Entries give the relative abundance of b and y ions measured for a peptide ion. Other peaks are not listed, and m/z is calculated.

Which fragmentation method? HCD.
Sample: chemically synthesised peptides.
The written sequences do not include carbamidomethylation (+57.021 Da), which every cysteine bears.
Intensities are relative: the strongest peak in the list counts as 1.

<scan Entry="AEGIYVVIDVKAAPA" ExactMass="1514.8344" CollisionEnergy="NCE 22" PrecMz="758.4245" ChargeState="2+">
<MZ>187.108 201.087 258.108 258.145 371.193 457.277 534.256 556.345 633.324 671.372 713.901 732.393 784.456 883.525 982.593 1145.656 1329.741</MZ>
<I>1.00 0.07 0.13 0.07 0.17 0.13 0.15 0.08 0.25 0.11 0.14 0.15 0.23 0.28 0.11 0.33 0.50</I>
<label>"y2" "b2" "b3" "y3" "b4" "y5" "b5" "y6" "b6" "y7" "b14²⁺" "b7" "y8" "y9" "y10" "y11" "b13"</label>
</scan>

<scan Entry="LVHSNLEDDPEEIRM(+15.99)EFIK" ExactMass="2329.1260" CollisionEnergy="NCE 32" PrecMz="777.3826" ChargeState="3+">
<MZ>147.113 213.160 260.197 350.219 407.265 437.251 476.768 536.308 541.289 551.294 654.337 664.378 683.343 711.850 746.352 769.364 833.885 839.444 890.427 897.920 908.447 947.449 962.441 990.965 1023.474 1035.975 1059.494 1081.571 1092.518 1249.570 1307.666</MZ>
<I>0.40 0.05 0.18 0.51 0.09 0.10 0.08 0.02 0.05 0.09 1.00 0.10 0.03 0.12 0.02 0.11 0.09 0.02 0.08 0.06 0.08 0.14 0.06 0.33 0.26 0.09 0.06 0.02 0.02 0.02 0.10</I>
<label>"y1" "b2" "y2" "b3" "y3" "b4" "y7²⁺" "y4" "y8²⁺" "b5" "y10²⁺" "b6" "y5" "y11²⁺" "b13²⁺" "y12²⁺" "y13²⁺" "y6" "y14²⁺" "b15²⁺" "b8" "y15²⁺" "b16²⁺" "y16²⁺" "b9" "b17²⁺" "y17²⁺" "y8" "b18²⁺" "b11" "y10"</label>
</scan>

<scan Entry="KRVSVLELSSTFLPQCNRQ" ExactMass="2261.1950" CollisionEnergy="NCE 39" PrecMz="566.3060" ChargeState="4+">
<MZ>147.076 303.178 401.685 406.753 417.220 463.295 506.811 570.372 577.251 600.851 683.456 705.310 802.362 812.499 915.447 925.583 1200.695 1347.763</MZ>
<I>0.63 0.04 0.43 0.07 0.07 0.11 0.07 0.04 0.37 0.04 0.08 0.33 1.00 0.19 0.04 0.09 0.02 0.03</I>
<label>"y1" "y2" "y6²⁺" "b7²⁺" "y3" "b8²⁺" "b9²⁺" "b5" "y4" "b11²⁺" "b6" "y5" "y6" "b7" "y7" "b8" "b11" "b12"</label>
</scan>

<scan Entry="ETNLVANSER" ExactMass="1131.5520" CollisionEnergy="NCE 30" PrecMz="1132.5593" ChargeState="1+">
<MZ>175.119 231.098 304.162 345.140 391.194 458.225 505.237 557.293 576.274 628.330 675.342 788.426 1003.517</MZ>
<I>1.00 0.05 0.09 0.47 0.12 0.61 0.14 0.25 0.14 0.11 0.10 0.11 0.60</I>
<label>"y1" "b2" "y2" "b3" "y3" "b4" "y4" "b5" "y5" "b6" "y6" "y7" "y9"</label>
</scan>

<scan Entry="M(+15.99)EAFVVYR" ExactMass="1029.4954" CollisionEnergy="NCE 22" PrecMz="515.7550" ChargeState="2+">
<MZ>175.119 277.085 338.182 342.197 348.122 377.716 437.251 495.191 536.319 594.259 683.388 693.328 754.425 856.391 883.467</MZ>
<I>0.08 0.73 0.22 0.02 0.64 0.01 0.54 0.20 0.54 0.12 0.92 0.06 1.00 0.02 0.14</I>
<label>"y1" "b2" "y2" "y5²⁺" "b3" "y6²⁺" "y3" "b4" "y4" "b5" "y5" "b6" "y6" "b7" "y7"</label>
</scan>

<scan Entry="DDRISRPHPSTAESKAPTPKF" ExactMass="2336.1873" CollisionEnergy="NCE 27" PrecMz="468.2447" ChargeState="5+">
<MZ>166.086 294.181 295.171 326.502 330.689 358.853 372.193 387.863 391.234 394.737 420.720 421.546 445.225 454.242 488.239 489.249 492.282 502.774 517.250 537.776 538.293 559.948 581.292 583.627 588.817 589.334 615.978 631.815 632.333 649.661 660.372 667.334 731.855 775.371 839.419 874.937</MZ>
<I>0.20 0.04 0.29 0.02 0.06 0.01 0.01 0.08 0.29 0.01 0.02 0.02 0.05 0.28 0.09 1.00 0.07 0.02 0.05 0.01 0.04 0.03 0.04 0.11 0.05 0.23 0.02 0.06 0.09 0.06 0.07 0.15 0.17 0.10 0.02 0.01</I>
<label>"y1" "y2" "y5²⁺" "b8³⁺" "y6²⁺" "b9³⁺" "b6²⁺" "b10³⁺" "y3" "y7²⁺" "b7²⁺" "b11³⁺" "b12³⁺" "y13³⁺" "b13³⁺" "b8²⁺" "y4" "y9²⁺" "b14³⁺" "b9²⁺" "y10²⁺" "b15³⁺" "b10²⁺" "b16³⁺" "y11²⁺" "y5" "b17³⁺" "b11²⁺" "y12²⁺" "b18³⁺" "y6" "b12²⁺" "b13²⁺" "b14²⁺" "b15²⁺" "b16²⁺"</label>
</scan>

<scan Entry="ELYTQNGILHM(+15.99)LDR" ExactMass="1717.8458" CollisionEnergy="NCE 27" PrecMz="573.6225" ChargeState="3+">
<MZ>175.119 243.134 344.166 400.708 403.230 485.761 542.782 550.265 606.811 657.335 687.324 738.867 800.408 913.492 970.514 1084.557</MZ>
<I>0.18 0.26 0.06 0.05 0.05 0.21 0.61 0.11 0.33 1.00 0.14 0.88 0.18 0.13 0.03 0.05</I>
<label>"y1" "b2" "y5²⁺" "y6²⁺" "y3" "y8²⁺" "y9²⁺" "y4" "y10²⁺" "y11²⁺" "y5" "y12²⁺" "y6" "y7" "y8" "y9"</label>
</scan>